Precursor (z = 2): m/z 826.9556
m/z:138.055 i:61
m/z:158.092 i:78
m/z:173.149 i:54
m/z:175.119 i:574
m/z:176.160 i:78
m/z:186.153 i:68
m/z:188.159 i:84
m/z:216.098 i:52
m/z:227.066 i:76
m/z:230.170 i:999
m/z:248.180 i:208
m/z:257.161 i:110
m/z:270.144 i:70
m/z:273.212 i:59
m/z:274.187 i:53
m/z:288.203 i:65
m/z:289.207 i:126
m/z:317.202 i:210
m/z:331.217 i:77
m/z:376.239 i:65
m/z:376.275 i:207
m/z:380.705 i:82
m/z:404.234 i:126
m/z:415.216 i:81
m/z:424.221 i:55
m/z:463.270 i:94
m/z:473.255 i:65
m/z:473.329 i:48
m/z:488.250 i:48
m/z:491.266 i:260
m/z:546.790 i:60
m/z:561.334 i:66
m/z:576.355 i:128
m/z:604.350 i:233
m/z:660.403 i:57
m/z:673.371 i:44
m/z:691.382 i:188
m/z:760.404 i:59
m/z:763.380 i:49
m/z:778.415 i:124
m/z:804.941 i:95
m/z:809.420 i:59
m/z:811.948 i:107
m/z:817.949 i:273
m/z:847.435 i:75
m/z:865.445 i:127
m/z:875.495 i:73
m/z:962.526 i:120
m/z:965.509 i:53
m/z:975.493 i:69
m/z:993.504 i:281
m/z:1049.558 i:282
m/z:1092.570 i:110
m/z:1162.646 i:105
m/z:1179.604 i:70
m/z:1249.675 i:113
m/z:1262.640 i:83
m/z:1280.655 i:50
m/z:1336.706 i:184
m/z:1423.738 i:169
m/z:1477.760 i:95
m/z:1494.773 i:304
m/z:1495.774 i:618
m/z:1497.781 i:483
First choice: (+229.16)-SSSLSSSQVSTVVR
Posterior probability: 0.99
Formula: C65[13C]4H122N19[15N]O26 | Monoisotopic mass: 1651.8944 Da | Precursor mass error: +1.4 ppm | Intensity explained: 63% | Bond coverage: 13 of 13 | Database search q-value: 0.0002 | Precursor neutral mass: 1651.897 Da | Residues the ladder does not order: none
Peak assignments:
intact tag: 230.170
y1+: 175.119
y10+: 1049.558
b8+: 993.504
parent-H2O++: 817.949
b3+: 491.266
b4+: 604.350
b1+: 317.202
b5+: 691.382
y13+: 1336.706
a4+: 576.355
b7+: 865.445
a1+: 289.207
b2+: 404.234
b6+: 778.415
y9+: 962.526
y12+: 1249.675
b9+: 1092.570
y2-NH3+: 257.161
y11+: 1162.646
a3+: 463.270
b11-H2O+: 1262.640
y1-NH3+: 158.092
b7-H2O+: 847.435
y8+: 875.495
b10+: 1179.604
b8-H2O+: 975.493
y5+: 561.334
b3-H2O+: 473.255
a2+: 376.239
b6-H2O+: 760.404
y6+: 660.403
a8+: 965.509
y2+: 274.187
int(SQ): 216.098
b11+: 1280.655
b5-H2O+: 673.371

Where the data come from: Origin (species): Drosophila melanogaster. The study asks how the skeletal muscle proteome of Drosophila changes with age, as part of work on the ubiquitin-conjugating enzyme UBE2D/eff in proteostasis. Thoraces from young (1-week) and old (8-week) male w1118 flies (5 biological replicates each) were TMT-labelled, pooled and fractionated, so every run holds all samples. Conditions of this sample: run type: fraction series; strain: w1118; material: thorax (skeletal muscle), male; mixed conditions: age 1 week and 8 weeks; fraction: 14. The protease here was trypsin. Fragment spectra were generated by HCD and measured on Orbitrap Fusion.